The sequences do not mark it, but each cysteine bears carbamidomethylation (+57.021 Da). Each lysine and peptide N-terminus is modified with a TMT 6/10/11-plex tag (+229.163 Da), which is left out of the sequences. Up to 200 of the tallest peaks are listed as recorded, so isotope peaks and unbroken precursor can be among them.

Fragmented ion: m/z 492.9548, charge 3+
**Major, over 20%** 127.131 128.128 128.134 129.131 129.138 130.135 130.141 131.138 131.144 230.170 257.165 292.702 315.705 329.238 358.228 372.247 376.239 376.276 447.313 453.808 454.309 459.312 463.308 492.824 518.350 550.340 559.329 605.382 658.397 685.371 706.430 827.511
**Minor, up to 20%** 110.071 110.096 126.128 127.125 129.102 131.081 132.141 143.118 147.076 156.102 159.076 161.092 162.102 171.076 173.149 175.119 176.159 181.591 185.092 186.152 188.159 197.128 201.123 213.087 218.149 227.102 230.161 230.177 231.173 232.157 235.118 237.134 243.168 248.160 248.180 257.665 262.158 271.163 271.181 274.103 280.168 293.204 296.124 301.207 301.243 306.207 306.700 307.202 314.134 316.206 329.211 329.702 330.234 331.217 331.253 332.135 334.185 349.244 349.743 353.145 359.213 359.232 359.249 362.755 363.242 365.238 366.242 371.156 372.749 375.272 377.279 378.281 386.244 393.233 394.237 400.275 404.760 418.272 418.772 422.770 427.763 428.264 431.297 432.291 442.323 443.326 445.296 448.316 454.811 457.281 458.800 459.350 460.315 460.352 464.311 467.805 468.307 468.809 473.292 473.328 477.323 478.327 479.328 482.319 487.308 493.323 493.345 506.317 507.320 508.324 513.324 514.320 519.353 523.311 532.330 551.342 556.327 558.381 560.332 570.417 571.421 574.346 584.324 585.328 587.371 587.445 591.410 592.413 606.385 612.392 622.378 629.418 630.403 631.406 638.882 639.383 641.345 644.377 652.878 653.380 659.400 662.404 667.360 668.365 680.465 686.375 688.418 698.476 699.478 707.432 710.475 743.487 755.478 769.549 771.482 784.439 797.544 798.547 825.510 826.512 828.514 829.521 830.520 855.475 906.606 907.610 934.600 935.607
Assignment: QPETVAVM[Oxidation]K
ID confidence: good
Formula: C59[13C]8H115N13[15N]2O19S; Intensity explained: 36%; Cleavages seen: 7 of 8; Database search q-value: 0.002
Peak assignments:
y1 376.276
y2 523.311
y2 2+ 262.158
y3 622.378
b1 358.228
b3 584.324
b4 685.371
b5 784.439
b6 855.475
y1-NH3 359.249
y2-CH4SO 459.312
y2-CH4SO 2+ 230.161
y3-CH4SO 558.381
y4-CH4SO 629.418
b4-H2O 667.360
a1 330.234
a3 556.327
tag ion 230.170
reporter 126.128
reporter 127.125
reporter 127.131
reporter 128.128
reporter 128.134
reporter 129.131
reporter 129.138
reporter 130.135
reporter 130.141
reporter 131.138
reporter 131.144
reporter 13C 132.141
tag ion 13C 231.173
b1 13C 359.232
y1 13C 377.279
y1 13C2 378.281
y2-CH4SO 13C 460.315
b3 13C 585.328
b4-H2O 13C 668.365
b4 13C 686.375

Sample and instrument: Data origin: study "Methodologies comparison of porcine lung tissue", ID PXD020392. The sample was prepared from Sus scrofa domesticus. The sample: material: lung tissue; tmt mix: control and hydrogen sulfide inhalation lung samples; fraction: fraction 4. Digestion: trypsin. Spectra from Orbitrap Fusion Lumos, fragmentation method HCD.